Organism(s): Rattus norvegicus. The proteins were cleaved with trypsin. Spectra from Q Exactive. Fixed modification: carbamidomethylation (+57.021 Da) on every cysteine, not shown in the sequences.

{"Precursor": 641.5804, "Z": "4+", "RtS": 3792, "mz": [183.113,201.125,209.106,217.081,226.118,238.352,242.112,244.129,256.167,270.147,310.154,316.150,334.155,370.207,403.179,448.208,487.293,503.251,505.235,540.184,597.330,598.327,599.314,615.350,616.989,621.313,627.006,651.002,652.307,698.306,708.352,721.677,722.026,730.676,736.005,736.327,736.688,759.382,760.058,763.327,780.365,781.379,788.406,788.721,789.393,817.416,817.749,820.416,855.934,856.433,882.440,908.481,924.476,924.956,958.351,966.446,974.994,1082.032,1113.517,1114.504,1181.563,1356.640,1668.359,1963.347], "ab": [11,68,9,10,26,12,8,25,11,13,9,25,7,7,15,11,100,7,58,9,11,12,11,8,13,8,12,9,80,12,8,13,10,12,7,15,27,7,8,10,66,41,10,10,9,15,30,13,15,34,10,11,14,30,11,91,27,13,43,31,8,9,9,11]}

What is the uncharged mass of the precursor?
Result 2562.292 Da; calc: (m/z − 1.00728) × 4.

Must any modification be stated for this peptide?
The answer is no.

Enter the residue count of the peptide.
23 residues in total.

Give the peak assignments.
448.208 [y4], 505.235 [y5 +G], 652.307 [y6 +F], 780.365 [y7 +Q], 966.446 [y8 +W], 1113.517 [y9 +F], 621.313 [y10 2+ +K], 1356.640 [y11 +D], 820.416 [y14 2+ +ALV], 855.934 [y15 2+ +A], 974.994 [y17 2+ +TH], 1082.032 [y19 2+ +DV], 759.382 [y20 3+ +L], 788.406 [y21 3+ +S], 817.416 [y22 3+ +S], 201.125 [b2 +LS], 924.476 [b9], 763.327 [y7-NH3], 183.113 [b2-H2O], 270.147 [b3-H2O], 597.330 [b6-H2O], 217.081 [int SE], 244.129 [int DK], 256.167 [int AAL], 310.154 [int THA], 316.150 [int SLD], 334.155 [int FW], 817.749 [y22 3+ isotope]

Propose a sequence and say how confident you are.
LSSLDVTHAALVDKFWQFGGSER (prob. 0.99)

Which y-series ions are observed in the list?
y4, y5, y6, y7, y8, y9, y10, y11, y14, y15, y17, y19, y20, y21 and y22.

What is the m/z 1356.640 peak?
m/z 1356.640 is assigned as y11, that is, the last 11 residues (DKFWQFGGSER), charge 1+.

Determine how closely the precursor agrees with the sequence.
theoretical_mz=641.5789; error=+2.3 ppm.

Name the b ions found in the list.
b2 and b9.